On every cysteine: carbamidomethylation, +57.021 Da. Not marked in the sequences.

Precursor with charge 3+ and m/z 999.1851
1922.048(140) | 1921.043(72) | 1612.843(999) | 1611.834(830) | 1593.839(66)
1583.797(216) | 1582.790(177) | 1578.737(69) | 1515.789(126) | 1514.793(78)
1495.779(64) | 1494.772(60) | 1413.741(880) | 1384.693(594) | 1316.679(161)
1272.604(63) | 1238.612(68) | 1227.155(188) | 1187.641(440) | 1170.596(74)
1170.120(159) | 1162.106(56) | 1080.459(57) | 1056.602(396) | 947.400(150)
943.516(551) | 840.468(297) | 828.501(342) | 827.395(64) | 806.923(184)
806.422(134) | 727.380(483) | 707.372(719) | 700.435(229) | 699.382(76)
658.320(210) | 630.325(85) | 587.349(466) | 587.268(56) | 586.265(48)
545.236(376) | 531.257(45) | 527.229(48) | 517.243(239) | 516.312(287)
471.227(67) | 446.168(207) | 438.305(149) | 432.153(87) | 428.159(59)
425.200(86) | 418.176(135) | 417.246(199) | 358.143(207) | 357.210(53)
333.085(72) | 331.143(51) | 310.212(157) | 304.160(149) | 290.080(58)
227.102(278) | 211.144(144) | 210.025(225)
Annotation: 304.16 -> y2, 417.25 -> y3, 516.31 -> y4, 587.35 -> y5, 700.44 -> y6, 943.52 -> y8, 1056.60 -> y9, 1187.64 -> y10, 1316.68 -> y11, 1413.74 -> y12, 707.37 -> y12 2+, 1514.79 -> y13, 1611.83 -> y14, 806.42 -> y14 2+, 1921.04 -> y17, 331.14 -> b3, 446.17 -> b4, 545.24 -> b5, 658.32 -> b6, 947.40 -> b8, 1384.69 -> b12, 1582.79 -> b14, 1593.84 -> y14-H2O, 428.16 -> b4-H2O, 527.23 -> b5-H2O, 418.18 -> a4, 517.24 -> a5, 630.33 -> a6, 211.14 -> internal PL, 227.10 -> internal PE, 290.08 -> internal CE, 310.21 -> internal PLV, 333.09 -> internal GCD, 358.14 -> internal PEM, 425.20 -> internal PTPE, 432.15 -> internal GCDV, 438.31 -> internal KPLV, 471.23 -> internal PEML, 531.26 -> internal ICEK, 806.92 -> y14 2+ 13C, 1515.79 -> y13 13C, 1583.80 -> b14 13C, 1612.84 -> y14 13C, 1922.05 -> y17 13C
Assignment: LGCDVICEKPLVPTPEMLDQLAVIER
Estimated confidence: 0.99
Elemental formula: C130H219N33O41S3
Intensity explained: 81%
Bond coverage: 18 of 25
Protein: UDP-N-acetyl-2-amino-2-deoxy-D-glucuronate oxidase (wbpB, G3XD23)

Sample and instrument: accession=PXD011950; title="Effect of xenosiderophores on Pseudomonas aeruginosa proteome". Species of origin: Pseudomonas aeruginosa PAO1. The study asks how Pseudomonas aeruginosa changes its proteome when it senses siderophores made by other microbes (xenosiderophores). PAO1 was grown under iron starvation with or without different xenosiderophores, and cell lysates were analysed by shotgun proteomics in biological triplicates. Recorded for this sample: strain: PAO1; material: cell lysate; medium: iron-starvation medium. The digest was prepared with trypsin. Instrument | Q Exactive.